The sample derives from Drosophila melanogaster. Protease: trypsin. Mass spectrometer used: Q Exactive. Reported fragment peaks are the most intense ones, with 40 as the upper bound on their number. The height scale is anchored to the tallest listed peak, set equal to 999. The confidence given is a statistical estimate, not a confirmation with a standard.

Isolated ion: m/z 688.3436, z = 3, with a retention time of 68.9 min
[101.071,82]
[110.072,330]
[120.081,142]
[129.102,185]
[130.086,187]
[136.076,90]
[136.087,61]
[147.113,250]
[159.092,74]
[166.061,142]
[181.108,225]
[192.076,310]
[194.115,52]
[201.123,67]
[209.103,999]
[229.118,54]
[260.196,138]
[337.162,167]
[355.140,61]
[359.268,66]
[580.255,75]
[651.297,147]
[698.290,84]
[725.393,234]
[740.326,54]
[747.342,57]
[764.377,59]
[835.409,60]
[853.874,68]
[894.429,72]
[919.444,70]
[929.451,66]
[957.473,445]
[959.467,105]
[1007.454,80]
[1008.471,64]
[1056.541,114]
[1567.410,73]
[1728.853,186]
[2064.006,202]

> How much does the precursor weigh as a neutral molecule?
Result 2062.009 Da; calc: (m/z − 1.00728) × 3.

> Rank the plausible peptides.
AHQGWALDQVTMHNDVLK
Conf.: confident, 99%

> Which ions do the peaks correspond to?
147.113 [y1], 260.196 [y2], 359.268 [y3], 725.393 [y6], 957.473 [y8], 1056.541 [y9], 835.409 [y14^2], 209.103 [b2], 337.162 [b3], 580.255 [b5], 651.297 [b6], 764.377 [b7], 1007.454 [b9], 129.102 [y1-H2O], 130.086 [y1-NH3], 919.444 [y16-NH3^2], 747.342 [b7-NH3], 181.108 [a2], 201.123 [VT internal], 229.118 [LD internal], 101.071 [Q immonium], 110.072 [H immonium], 159.092 [W immonium]

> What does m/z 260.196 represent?
m/z 260.196 represents y2, namely the last 2 residues (LK), charge 1+.

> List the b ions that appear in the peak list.
b2, b3, b5, b6, b7 and b9.